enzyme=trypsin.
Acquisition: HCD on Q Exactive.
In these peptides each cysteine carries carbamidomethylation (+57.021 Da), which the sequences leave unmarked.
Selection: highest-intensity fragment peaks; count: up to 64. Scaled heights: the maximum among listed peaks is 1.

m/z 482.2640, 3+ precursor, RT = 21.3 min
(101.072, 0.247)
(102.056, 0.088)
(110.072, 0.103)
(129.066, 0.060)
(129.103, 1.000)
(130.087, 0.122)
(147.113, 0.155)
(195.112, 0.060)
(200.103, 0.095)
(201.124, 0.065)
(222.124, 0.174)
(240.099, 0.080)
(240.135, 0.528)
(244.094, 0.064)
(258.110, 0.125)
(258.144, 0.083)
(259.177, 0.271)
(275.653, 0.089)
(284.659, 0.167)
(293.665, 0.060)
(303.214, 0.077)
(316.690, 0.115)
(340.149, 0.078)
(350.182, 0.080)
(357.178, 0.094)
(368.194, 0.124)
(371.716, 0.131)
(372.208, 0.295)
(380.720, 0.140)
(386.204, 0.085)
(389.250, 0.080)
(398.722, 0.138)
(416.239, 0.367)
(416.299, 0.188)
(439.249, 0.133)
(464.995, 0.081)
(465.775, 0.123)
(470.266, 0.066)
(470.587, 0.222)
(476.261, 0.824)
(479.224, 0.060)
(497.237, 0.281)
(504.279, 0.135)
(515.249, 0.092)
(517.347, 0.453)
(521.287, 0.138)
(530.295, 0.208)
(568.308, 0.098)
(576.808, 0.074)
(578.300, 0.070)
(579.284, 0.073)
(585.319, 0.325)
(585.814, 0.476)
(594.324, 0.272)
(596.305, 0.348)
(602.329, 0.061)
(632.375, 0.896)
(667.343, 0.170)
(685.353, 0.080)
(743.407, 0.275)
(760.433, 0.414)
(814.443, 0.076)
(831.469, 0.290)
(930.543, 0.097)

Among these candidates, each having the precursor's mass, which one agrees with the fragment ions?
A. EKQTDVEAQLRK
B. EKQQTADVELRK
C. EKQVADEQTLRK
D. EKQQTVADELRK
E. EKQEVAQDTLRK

EKQEVAQDTLRK, labeled E. Count of matched b and y ions: 8 for A, 8 for B, 10 for C, 8 for D and 19 for E.

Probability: 99%
Matched peaks: 101.072 = imm. Q; 102.056 = a1; 129.103 = y1-H2O; 130.087 = y1-NH3; 147.113 = y1; 200.103 = int. AQ; 240.099 = int. QE-H2O; 240.135 = b2-H2O; 244.094 = int. QD; 258.110 = int. QE; 258.144 = b2; 259.177 = y4++; 303.214 = y2; 316.690 = y5++; 357.178 = int. QEV; 368.194 = b3-H2O; 371.716 = y6-H2O++; 372.208 = y6-NH3++; 380.720 = y6++; 386.204 = b3; 416.239 = y7++; 416.299 = y3; 439.249 = y11+++; 465.775 = y8++; 476.261 = prec-H2O+++; 497.237 = b4-H2O; 515.249 = b4; 517.347 = y4; 521.287 = y9-H2O++; 530.295 = y9++; 585.319 = y10-H2O++; 585.814 = y10-NH3++; 594.324 = y10++; 596.305 = b5-H2O; 632.375 = y5; 667.343 = b6-H2O; 685.353 = b6; 743.407 = y6-NH3; 760.433 = y6; 814.443 = y7-NH3; 831.469 = y7; 930.543 = y8